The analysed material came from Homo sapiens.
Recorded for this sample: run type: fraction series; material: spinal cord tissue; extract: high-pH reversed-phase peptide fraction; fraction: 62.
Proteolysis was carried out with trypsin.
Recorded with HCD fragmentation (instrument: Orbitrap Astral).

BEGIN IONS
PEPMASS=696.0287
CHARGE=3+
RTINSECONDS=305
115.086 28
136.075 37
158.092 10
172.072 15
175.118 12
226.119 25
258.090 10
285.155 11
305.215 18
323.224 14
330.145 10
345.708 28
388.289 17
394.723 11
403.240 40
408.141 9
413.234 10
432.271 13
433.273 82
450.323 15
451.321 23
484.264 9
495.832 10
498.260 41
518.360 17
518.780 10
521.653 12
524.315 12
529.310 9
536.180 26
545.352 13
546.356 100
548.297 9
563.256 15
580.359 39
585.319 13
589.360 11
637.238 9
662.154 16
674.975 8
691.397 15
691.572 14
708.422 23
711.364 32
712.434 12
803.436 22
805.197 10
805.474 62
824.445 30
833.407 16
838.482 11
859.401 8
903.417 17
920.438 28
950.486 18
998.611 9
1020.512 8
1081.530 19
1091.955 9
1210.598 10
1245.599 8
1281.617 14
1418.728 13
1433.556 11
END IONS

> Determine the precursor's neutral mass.
Computed: 2085.064 Da. Method: (m/z − 1.00728) × 3.

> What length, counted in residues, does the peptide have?
12 residues long.

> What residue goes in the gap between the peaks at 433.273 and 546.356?
The separation is 113.083, consistent with leucine or isoleucine (L/I) at residue mass 113.084.

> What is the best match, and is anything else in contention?
[TMTpro]-QLPC[Carbamidomethyl]YDEAPQEK[TMTpro]
Estimated probability: 0.99

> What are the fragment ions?
136.075 -> immonium Y, 226.119 -> int PQ, 258.090 -> int PC[Carbamidomethyl], 305.215 -> tag ion, 345.708 -> y3-H2O^2, 394.723 -> y4-NH3^2, 403.240 -> y4^2, 408.141 -> int YDE, 433.273 -> b1, 451.321 -> y1, 518.360 -> a2, 536.180 -> int PC[Carbamidomethyl]YD, 546.356 -> b2, 580.359 -> y2, 691.397 -> y3-NH3, 708.422 -> y3, 803.436 -> b4, 805.474 -> y4, 1081.530 -> b6, 1281.617 -> b8

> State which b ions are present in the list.
b1, b2, b4, b6 and b8.

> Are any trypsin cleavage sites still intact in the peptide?
There are none.

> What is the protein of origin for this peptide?
Maestro heat-like repeat-containing protein family member 1 (MROH1, Q8NDA8), residues 634 to 645.